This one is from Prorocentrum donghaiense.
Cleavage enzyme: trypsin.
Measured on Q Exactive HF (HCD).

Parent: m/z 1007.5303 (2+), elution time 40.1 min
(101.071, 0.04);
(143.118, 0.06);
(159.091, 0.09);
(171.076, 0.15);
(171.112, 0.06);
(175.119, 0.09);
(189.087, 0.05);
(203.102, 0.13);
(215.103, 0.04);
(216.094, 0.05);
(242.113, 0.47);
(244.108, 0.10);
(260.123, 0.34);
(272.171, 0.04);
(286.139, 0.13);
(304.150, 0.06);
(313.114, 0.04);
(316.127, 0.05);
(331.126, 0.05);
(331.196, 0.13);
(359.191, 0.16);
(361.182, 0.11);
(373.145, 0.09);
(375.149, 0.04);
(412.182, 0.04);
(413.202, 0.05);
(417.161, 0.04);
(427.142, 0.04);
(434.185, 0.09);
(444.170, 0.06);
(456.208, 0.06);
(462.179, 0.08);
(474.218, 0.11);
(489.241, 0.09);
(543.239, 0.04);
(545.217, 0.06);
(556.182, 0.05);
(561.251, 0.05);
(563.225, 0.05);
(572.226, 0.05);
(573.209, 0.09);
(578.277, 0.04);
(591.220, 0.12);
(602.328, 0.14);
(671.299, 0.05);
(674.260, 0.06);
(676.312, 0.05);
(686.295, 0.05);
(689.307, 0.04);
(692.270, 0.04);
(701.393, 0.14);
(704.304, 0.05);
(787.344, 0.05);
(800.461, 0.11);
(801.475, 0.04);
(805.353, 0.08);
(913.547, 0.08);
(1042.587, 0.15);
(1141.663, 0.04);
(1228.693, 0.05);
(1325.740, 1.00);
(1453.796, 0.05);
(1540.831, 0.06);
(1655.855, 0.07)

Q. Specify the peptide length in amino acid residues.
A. It has 19 residues.

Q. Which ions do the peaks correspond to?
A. y1 175.12; y3 361.18; y4 489.24; y5 602.33; y6 701.39; y7 800.46; y8 913.55; y9 1042.59; y10 1141.66; y11 1228.69; y12 1325.74; y13 1453.80; y14 1540.83; y15 1655.86; b2 189.09; b3 260.12; b4 359.19; b5 474.22; b6 561.25; b7 689.31; b2-18 171.08; b3-18 242.11; b5-18 456.21; b6-18 543.24; b7-18 671.30; a4 331.20; internal-AV-28 143.12; internal-AV 171.11; internal-VD 215.10; internal-AVD 286.14; internal-DSQ-18 313.11; internal-DSQ 331.13; internal-PSVE 413.20; Q immonium 101.07

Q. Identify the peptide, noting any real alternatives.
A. STAVDSQPSVEIVVLQGER - confident

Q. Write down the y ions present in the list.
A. y1, y3, y4, y5, y6, y7, y8, y9, y10, y11, y12, y13, y14 and y15.